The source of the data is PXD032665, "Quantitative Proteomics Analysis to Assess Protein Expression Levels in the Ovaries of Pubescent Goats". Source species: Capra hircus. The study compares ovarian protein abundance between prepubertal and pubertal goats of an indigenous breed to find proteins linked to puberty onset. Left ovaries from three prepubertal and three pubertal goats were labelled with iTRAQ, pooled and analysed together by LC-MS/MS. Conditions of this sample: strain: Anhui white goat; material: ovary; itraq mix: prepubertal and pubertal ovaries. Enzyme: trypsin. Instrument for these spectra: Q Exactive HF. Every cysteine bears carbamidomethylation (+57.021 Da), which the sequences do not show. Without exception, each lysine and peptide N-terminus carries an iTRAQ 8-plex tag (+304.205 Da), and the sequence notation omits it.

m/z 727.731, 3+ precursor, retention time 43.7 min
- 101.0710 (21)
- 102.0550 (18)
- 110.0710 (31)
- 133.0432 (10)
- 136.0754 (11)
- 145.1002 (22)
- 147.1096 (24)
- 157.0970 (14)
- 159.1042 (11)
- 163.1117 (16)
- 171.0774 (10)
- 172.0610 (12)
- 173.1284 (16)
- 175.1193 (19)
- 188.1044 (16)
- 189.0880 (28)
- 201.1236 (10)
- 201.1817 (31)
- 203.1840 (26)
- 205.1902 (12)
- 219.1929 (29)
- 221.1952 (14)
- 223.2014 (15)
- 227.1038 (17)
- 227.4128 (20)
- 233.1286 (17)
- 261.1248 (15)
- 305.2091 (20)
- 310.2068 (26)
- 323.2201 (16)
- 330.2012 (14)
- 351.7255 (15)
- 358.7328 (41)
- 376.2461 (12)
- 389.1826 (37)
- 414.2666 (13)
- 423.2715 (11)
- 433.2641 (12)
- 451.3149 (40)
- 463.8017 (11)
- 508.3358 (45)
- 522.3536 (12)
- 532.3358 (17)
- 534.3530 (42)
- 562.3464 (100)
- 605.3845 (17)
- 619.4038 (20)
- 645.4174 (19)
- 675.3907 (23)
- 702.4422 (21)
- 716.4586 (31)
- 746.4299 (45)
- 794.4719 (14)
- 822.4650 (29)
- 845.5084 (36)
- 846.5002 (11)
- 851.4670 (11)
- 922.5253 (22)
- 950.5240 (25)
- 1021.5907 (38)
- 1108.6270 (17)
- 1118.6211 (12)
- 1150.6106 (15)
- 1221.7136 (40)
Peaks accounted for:
451.3149 y1+
522.3536 y2+
619.4038 y3+
310.2068 y3++
716.4586 y4+
358.7328 y4++
433.2641 b1+
675.3907 b3+
746.4299 b4+
845.5084 b5+
101.0710 Imm-Q
102.0550 Imm-E
133.0432 Imm-C(cam)
305.2091 tag ion
Likeliest peptide: QELAVFCSPEPPAK, very high
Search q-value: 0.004
Precursor neutral mass: 2180.171 Da
Order not fixed by the main ion series: E2-L3, F6-E10